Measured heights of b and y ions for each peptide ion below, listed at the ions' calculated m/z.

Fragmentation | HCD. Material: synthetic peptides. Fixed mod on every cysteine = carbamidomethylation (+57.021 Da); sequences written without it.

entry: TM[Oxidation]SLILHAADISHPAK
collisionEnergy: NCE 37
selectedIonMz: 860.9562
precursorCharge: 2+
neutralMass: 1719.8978
Ion m/z	norm. int.	assignment
315.203	1000	y3
336.122	410	b3
1046.538	400	y10
218.150	330	y2
909.479	280	y9
1159.622	250	y11
249.090	230	b2
147.113	220	y1
449.206	170	b4
539.294	160	y5
838.442	150	y8
523.773	120	y10²⁺
883.471	100	b8
1069.535	90	b10
1269.651	80	b12
812.433	70	b7
//

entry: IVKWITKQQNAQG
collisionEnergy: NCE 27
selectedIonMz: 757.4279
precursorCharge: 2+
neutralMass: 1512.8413
Ion m/z	norm. int.	assignment
651.352	1000	y11²⁺
1173.601	770	y10
527.334	560	b4
874.438	560	y8
987.522	550	y9
719.912	450	b12²⁺
640.418	280	b5
204.098	240	y2
341.255	220	b3
655.883	210	b11²⁺
1125.678	190	b9
213.160	170	b2
773.390	170	y7
700.886	150	y12²⁺
1310.758	150	b11
620.364	120	b10²⁺
1301.696	110	y11
389.178	100	y4
645.295	100	y6
869.561	90	b7
//

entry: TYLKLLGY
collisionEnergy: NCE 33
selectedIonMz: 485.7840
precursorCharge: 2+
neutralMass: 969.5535
Ion m/z	norm. int.	assignment
706.450	1000	y6
182.081	490	y1
593.366	490	y5
265.118	470	b2
239.103	430	y2
619.381	150	b5
465.271	130	y4
869.513	100	y7
352.187	90	y3
378.202	70	b3
789.487	70	b7
732.465	60	b6
506.297	40	b4
435.260	20	y7²⁺
//

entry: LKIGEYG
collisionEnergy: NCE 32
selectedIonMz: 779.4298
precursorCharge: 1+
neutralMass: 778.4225
Ion m/z	norm. int.	assignment
242.186	1000	b2
355.270	830	b3
239.103	500	y2
538.251	470	y5
541.334	460	b5
666.346	430	y6
704.398	320	b6
412.292	130	b4
368.145	70	y3
425.167	70	y4
//

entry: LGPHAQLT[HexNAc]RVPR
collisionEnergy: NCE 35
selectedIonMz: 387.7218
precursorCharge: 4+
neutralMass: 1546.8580
Ion m/z	norm. int.	assignment
572.328	1000	y8²⁺
640.857	570	y9²⁺
175.119	350	y1
272.172	330	y2
427.574	260	y9³⁺
371.240	250	y3
536.809	240	y7²⁺
171.113	140	b2
472.780	110	y6²⁺
186.124	30	y3²⁺
604.320	30	b6
264.174	20	y4²⁺
//

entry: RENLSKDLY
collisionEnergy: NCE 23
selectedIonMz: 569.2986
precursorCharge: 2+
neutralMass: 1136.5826
Ion m/z	norm. int.	assignment
478.762	1000	b8²⁺
422.220	300	b7²⁺
843.432	120	b7
728.405	110	b6
295.165	100	y2
600.310	100	b5
513.278	80	b4
182.081	40	y1
410.192	20	y3
538.287	20	y4
625.319	20	y5
286.151	10	b2
400.194	10	b3
956.516	10	b8
//

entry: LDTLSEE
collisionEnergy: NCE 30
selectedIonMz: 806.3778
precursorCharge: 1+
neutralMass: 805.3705
Ion m/z	norm. int.	assignment
330.166	1000	b3
530.282	250	b5
364.135	240	y3
443.250	240	b4
659.325	210	b6
578.267	150	y5
229.118	140	b2
477.219	140	y4
277.103	90	y2
148.060	50	y1
//

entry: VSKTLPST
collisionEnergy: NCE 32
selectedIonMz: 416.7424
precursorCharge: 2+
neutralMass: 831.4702
Ion m/z	norm. int.	assignment
304.150	1000	y3
120.066	950	y1
733.409	590	y7
529.334	380	b5
646.377	270	y6
417.234	230	y4
187.108	220	b2
207.098	220	y2
315.203	130	b3
//

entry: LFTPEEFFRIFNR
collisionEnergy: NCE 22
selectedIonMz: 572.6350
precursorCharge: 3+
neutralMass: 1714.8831
Ion m/z	norm. int.	assignment
728.373	1000	y11²⁺
677.849	790	y10²⁺
261.160	290	b2
362.207	150	b3
801.907	130	y12²⁺
564.801	20	y8²⁺
629.322	20	y9²⁺
//

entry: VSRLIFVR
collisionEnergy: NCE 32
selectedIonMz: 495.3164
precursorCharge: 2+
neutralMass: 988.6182
Ion m/z	norm. int.	assignment
175.119	1000	y1
716.445	600	b6
647.424	430	y5
815.514	330	b7
569.377	270	b5
421.256	230	y3
534.340	230	y4
343.209	150	b3
445.782	100	y7²⁺
187.108	90	b2
402.266	90	y6²⁺
456.293	80	b4
274.187	70	y2
//